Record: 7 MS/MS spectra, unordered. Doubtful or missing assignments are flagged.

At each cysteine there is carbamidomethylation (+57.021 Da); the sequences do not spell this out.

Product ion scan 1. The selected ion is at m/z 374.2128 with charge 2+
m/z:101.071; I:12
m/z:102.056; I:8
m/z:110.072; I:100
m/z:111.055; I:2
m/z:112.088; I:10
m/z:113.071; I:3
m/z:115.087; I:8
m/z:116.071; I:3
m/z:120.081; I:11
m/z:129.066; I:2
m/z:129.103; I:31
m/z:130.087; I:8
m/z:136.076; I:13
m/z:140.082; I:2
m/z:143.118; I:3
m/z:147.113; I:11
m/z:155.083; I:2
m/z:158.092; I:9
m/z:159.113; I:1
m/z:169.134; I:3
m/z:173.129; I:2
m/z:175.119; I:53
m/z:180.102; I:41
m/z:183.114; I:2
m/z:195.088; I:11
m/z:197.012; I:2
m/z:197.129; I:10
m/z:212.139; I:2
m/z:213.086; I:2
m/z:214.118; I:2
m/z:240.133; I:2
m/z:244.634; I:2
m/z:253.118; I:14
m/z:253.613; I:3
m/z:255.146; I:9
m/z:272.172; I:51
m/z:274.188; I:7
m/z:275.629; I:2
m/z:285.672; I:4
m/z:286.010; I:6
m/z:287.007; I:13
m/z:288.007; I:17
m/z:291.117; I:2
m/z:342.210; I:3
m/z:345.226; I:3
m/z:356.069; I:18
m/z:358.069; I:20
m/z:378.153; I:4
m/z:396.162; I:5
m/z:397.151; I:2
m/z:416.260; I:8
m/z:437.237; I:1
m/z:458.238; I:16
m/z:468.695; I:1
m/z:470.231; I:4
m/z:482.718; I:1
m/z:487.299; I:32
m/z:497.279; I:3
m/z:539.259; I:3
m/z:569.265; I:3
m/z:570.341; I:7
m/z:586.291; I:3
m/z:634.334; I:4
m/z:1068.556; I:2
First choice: LM(+15.99)AAAVR (near certain, 99%)
Backbone bonds with an ion: 6 of 6; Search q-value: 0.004
Peak assignments: 112.088 immonium R-NH3 | 158.092 y1-NH3 | 175.119 y1 | 197.129 b2-CH4SO | 274.188 y2 | 345.226 y3 | 416.260 y4 | 487.299 y5 | 570.341 y6-CH4SO | 634.334 y6

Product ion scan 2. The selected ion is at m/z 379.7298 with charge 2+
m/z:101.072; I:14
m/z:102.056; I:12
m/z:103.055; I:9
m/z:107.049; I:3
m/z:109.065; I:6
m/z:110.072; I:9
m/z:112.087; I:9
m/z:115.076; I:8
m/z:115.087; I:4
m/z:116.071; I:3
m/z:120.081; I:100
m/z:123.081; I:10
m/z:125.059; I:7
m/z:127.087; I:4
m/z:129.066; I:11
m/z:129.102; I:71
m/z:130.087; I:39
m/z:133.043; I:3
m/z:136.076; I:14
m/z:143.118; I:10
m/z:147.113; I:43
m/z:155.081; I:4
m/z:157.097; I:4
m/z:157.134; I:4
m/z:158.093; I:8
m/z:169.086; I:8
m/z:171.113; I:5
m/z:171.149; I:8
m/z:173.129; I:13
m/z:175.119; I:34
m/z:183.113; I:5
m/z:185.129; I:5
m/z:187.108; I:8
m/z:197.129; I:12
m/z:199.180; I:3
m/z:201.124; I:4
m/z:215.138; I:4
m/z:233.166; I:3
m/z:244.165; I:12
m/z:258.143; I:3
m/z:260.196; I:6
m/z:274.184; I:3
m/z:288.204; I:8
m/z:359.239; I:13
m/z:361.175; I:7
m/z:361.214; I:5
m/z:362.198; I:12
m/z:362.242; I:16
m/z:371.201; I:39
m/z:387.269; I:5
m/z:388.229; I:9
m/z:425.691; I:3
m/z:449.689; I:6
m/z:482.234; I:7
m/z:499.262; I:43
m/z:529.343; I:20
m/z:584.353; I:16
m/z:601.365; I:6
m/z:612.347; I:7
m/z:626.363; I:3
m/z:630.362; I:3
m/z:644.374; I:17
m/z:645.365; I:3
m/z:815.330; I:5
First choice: none found

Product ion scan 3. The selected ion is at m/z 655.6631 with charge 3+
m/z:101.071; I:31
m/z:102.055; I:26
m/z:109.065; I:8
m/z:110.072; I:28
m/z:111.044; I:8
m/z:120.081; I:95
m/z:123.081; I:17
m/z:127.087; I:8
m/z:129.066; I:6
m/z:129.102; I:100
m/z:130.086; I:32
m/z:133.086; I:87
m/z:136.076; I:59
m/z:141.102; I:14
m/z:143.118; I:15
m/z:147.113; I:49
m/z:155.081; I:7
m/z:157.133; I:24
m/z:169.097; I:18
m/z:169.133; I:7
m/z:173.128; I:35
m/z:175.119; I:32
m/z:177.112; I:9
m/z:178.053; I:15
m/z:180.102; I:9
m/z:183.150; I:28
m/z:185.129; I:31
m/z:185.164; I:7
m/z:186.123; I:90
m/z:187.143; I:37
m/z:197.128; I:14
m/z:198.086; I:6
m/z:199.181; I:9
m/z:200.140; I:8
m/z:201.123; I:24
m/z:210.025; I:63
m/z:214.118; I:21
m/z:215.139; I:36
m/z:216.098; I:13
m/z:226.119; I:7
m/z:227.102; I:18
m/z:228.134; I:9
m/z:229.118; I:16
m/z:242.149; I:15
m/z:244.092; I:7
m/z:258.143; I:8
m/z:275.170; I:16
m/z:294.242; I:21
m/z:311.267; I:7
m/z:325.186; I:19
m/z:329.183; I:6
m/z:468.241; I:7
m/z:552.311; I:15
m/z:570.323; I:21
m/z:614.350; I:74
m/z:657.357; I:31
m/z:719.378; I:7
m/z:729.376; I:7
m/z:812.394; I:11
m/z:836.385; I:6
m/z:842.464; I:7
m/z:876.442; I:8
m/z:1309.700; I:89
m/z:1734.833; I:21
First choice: VSATRLATESAECEALQK picked at isotope +1 (toss-up, 40%); or NVQDAIADAEQRGEHALK (long shot, 20%)
Peak assignments under the best match: 101.071 immonium Q | 102.055 immonium E | 129.102 y1-H2O | 130.086 y1-NH3 | 147.113 y1 | 169.097 b2-H2O | 258.143 b3 | 275.170 y2 | 570.323 y5-H2O

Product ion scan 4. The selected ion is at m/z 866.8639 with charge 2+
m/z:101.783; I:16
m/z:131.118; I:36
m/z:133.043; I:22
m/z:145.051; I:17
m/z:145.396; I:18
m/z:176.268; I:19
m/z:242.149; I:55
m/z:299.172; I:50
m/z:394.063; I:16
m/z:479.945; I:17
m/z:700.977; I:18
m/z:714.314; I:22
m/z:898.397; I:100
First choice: LQGACGSCPSSTMTM(+15.99)K picked at isotope +1 (toss-up, 45%); or LQGACGSCPSSTM(+15.99)TMK picked at isotope +1 (toss-up, 40%)
Peak assignments under the best match: 133.043 immonium C(cam) | 242.149 b2 | 299.172 b3 | 714.314 y6 | 898.397 y8

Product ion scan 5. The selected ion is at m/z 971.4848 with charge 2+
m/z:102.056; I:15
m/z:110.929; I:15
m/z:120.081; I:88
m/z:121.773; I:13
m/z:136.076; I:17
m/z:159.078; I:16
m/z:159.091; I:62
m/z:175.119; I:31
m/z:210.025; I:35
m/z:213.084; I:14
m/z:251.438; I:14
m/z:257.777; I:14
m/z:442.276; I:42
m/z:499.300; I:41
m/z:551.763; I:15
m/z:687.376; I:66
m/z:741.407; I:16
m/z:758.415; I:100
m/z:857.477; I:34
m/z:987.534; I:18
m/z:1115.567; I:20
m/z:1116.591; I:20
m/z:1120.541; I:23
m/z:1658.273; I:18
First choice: SASPWM(+15.99)RVQHGSTGGLPR picked at isotope +2 (likely, 65%)
Peak assignments: 159.078 b2 | 159.091 immonium W | 175.119 y1 | 442.276 y4 | 499.300 y5 | 687.376 y7

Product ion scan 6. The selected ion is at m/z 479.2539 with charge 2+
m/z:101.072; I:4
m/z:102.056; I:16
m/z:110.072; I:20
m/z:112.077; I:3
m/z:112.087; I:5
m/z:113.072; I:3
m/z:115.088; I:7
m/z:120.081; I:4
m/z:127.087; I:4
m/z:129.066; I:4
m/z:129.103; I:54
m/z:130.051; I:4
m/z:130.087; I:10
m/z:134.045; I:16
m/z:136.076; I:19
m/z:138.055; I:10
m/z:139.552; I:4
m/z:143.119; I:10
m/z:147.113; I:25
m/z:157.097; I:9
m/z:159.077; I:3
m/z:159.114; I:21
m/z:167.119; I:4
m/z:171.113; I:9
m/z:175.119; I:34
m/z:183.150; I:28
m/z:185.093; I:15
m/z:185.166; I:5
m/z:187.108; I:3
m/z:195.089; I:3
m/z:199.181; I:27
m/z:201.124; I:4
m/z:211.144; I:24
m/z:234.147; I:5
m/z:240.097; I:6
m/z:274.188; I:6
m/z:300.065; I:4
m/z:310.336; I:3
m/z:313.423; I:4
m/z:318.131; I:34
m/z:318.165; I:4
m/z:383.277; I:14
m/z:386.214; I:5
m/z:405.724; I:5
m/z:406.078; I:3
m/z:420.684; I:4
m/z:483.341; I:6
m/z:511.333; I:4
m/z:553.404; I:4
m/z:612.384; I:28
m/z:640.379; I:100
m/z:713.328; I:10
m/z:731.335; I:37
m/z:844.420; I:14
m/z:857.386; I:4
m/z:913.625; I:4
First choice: IIRQEPSD (near certain, 99%)
Backbone bonds with an ion: 6 of 7; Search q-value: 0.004
Peak assignments: 101.072 immonium Q | 102.056 immonium E | 112.087 immonium R-NH3 | 134.045 y1 | 199.181 a2 | 318.131 y3 | 383.277 b3 | 483.341 a4 | 511.333 b4 | 612.384 a5 | 640.379 b5 | 713.328 y6-H2O | 731.335 y6 | 844.420 y7

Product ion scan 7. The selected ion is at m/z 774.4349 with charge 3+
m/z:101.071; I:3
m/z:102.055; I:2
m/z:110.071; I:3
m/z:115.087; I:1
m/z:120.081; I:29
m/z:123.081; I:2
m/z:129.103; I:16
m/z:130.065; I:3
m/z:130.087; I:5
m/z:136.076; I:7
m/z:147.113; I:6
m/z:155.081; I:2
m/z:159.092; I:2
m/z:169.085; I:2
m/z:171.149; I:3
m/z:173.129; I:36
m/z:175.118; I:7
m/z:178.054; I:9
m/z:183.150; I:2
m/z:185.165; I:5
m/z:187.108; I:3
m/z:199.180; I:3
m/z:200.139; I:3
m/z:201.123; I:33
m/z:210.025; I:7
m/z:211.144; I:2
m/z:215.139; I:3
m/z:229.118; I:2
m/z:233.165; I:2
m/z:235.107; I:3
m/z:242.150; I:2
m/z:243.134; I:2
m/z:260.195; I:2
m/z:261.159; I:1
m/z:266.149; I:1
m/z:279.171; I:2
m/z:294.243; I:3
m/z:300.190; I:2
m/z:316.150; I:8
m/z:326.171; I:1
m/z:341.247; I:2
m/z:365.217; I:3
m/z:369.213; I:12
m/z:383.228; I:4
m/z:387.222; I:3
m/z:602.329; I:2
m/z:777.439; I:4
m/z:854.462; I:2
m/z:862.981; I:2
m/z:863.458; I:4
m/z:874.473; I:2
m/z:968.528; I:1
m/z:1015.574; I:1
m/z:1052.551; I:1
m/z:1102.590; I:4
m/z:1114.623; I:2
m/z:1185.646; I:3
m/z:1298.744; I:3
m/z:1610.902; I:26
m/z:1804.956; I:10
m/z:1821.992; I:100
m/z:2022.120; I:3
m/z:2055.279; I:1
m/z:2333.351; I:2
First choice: TVVSIPNGPSALAVKE(+14.02)AAWGLAR (toss-up, 55%); or TVVSIPNGPSALAVK(+14.02)EAAWGLAR (long shot, 30%)
Peak assignments under the best match: 155.081 GP internal | 159.092 immonium W | 173.129 a2 | 175.118 y1 | 183.150 IP-CO internal | 187.108 VS internal | 201.123 b2 | 211.144 IP internal | 242.150 GLA internal | 300.190 b3 | 369.213 b4-H2O | 387.222 b4 | 602.329 y5 | 777.439 y15²⁺ | 854.462 y17-NH3²⁺ | 862.981 y17²⁺ | 1015.574 y9 | 1114.623 y10 | 1298.744 y12 | 1610.902 y16 | 1804.956 y18-NH3 | 1821.992 y18 | 2022.120 y20

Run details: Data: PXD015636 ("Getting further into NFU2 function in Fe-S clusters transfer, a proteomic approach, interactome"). Sample organism: Arabidopsis thaliana. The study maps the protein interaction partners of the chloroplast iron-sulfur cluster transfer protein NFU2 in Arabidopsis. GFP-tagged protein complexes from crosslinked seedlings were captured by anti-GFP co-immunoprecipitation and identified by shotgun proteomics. Cleaved with trypsin. The data come from Q Exactive. Processing: isotope clusters collapsed and converted to charge 1; other peaks left as measured.